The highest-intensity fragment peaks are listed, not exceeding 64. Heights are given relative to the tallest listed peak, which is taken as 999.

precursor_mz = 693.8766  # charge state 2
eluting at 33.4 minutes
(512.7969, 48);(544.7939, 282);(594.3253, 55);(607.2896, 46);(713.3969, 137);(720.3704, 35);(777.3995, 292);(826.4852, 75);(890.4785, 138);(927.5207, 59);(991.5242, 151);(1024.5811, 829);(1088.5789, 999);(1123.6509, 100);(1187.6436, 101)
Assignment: AQVPTIGLVM(ox)GER
Posterior probability: 99%
Other possibilities: -
Mods: oxidation on M10
Error: +3.6 ppm
Intensity explained: 98%
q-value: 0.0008
Annotation: 607.2896: y5, 720.3704: y6, 777.3995: y7, 890.4785: y8, 991.5242: y9, 1088.5789: y10, 544.7939: y10++, 1187.6436: y11, 594.3253: y11++, 713.3969: y7-CH4SO, 826.4852: y8-CH4SO, 1024.5811: y10-CH4SO, 512.7969: y10-CH4SO++, 1123.6509: y11-CH4SO

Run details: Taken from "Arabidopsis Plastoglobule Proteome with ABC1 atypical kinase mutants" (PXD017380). The analysed material came from Arabidopsis thaliana. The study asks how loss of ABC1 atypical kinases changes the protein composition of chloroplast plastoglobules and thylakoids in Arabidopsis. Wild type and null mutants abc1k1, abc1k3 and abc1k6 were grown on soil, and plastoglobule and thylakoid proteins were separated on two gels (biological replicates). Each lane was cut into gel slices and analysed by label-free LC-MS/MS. Experimental condition: strain: Col-0; time: 2.5 weeks growth; medium: soil, 16 hour photoperiod. Digestion: trypsin. For these measurements the instrument was Q Exactive.